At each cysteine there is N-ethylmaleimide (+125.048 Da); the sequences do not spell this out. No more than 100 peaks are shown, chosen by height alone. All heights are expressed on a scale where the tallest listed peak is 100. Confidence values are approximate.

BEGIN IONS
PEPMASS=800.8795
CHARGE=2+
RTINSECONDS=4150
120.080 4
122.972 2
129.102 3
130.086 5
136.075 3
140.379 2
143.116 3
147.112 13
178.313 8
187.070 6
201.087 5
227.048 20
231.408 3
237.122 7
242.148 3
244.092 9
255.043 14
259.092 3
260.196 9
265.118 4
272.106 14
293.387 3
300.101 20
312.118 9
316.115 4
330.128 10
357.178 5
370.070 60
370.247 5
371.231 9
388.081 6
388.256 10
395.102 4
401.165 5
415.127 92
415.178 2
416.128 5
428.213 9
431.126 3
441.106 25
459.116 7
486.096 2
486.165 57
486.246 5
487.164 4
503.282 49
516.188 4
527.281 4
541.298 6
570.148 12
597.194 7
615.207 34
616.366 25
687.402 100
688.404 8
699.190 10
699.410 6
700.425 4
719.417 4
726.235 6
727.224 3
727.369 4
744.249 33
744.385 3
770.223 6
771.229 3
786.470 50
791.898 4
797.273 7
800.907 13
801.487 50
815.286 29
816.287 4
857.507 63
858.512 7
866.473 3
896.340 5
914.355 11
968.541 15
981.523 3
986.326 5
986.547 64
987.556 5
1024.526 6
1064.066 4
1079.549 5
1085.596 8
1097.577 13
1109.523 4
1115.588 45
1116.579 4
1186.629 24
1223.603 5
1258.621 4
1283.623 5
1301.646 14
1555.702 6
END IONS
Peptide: CADAEEAVAIDQIK (prob. 99%)
Modified residues: only the fixed ones
Theoretical neutral mass: 1599.7450 Da
Precursor error: -0.4 ppm
Share of listed intensity explained: 71%
Bonds covered: 12 of 13
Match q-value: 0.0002
Observed mass: 1599.744 Da
Interpreted peaks: 129.102 (y1-H2O) | 130.086 (y1-NH3) | 147.112 (y1) | 187.070 (int. AD) | 201.087 (int. AE) | 242.148 (int. QI) | 244.092 (int. DQ) | 259.092 (int. EE) | 260.196 (y2) | 272.106 (a2) | 300.101 (b2) | 312.118 (int. AEE-H2O) | 316.115 (int. DAE) | 330.128 (int. AEE) | 357.178 (int. IDQ) | 370.247 (y3-H2O) | 371.231 (y3-NH3) | 388.256 (y3) | 401.165 (int. AEEA) | 415.127 (b3) | 416.128 (b3 isotope) | 428.213 (int. AIDQ) | 486.165 (b4) | 487.164 (b4 isotope) | 503.282 (y4) | 597.194 (b5-H2O) | 615.207 (b5) | 616.366 (y5) | 687.402 (y6) | 688.404 (y6 isotope) | 726.235 (b6-H2O) | 744.249 (b6) | 786.470 (y7) | 797.273 (b7-H2O) | 815.286 (b7) | 816.287 (b7 isotope) | 857.507 (y8) | 858.512 (y8 isotope) | 896.340 (b8-H2O) | 914.355 (b8) | 968.541 (y9-H2O) | 986.547 (y9) | 987.556 (y9 isotope) | 1097.577 (y10-H2O) | 1115.588 (y10) | 1186.629 (y11) | 1301.646 (y12)

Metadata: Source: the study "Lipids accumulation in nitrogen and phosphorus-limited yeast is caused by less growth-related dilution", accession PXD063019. The study's record names Yarrowia lipolytica and Rhodotorula toruloides. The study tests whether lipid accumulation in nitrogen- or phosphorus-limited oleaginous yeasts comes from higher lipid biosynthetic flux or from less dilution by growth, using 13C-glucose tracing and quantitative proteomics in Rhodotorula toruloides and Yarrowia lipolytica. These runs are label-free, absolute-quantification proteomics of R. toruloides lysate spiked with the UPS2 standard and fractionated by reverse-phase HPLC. Experimental condition: strain: IFO0880; material: cells; method: label-free data-dependent acquisition, Orbitrap Fusion Lumos. Digestion was done with trypsin. Fragmented using HCD.